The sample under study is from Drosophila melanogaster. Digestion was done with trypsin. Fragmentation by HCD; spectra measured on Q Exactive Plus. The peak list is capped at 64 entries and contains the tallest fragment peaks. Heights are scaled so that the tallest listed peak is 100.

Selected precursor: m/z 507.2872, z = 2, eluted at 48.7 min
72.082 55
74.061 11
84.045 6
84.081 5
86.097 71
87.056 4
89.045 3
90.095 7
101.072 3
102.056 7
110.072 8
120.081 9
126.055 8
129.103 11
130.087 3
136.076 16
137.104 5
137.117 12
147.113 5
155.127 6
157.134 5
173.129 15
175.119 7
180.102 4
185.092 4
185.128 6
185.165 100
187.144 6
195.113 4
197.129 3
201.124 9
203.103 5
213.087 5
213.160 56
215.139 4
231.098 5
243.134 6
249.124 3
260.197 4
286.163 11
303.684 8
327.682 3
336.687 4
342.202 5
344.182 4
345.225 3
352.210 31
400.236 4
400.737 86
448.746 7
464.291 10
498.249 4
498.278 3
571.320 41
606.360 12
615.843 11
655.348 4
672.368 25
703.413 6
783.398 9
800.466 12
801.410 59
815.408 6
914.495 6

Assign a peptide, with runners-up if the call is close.
VLQ[Deamidated]TPEVAR [0.99]

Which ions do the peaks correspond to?
y1 (175.119); y3 (345.225); y5 (571.320); y5^2 (286.163); y6 (672.368); y6^2 (336.687); y7 (801.410); y8 (914.495); b2 (213.160); b3 (342.202); y6-17 (655.348); y6-18^2 (327.682); y7-18 (783.398); y8-18^2 (448.746); a2 (185.165); parent-18^2 (498.278); int. Q[Deamidated]T-28 (203.103); int. Q[Deamidated]T-18 (213.087); int. LQ[Deamidated]-28 (215.139); int. Q[Deamidated]T (231.098); int. LQ[Deamidated] (243.134); int. LQ[Deamidated]T (344.182); Imm-V (72.082); Imm-T (74.061); Imm-E-18 (84.045); Imm-L/I (86.097); Imm-E (102.056)

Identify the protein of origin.
AT21416p (Past1, Q8T8W3), residues 246 to 254.

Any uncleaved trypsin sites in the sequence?
It has none.

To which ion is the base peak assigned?
At m/z 185.165 the ion is a2, which denotes the first 2 residues (VL), charge 1+, minus CO.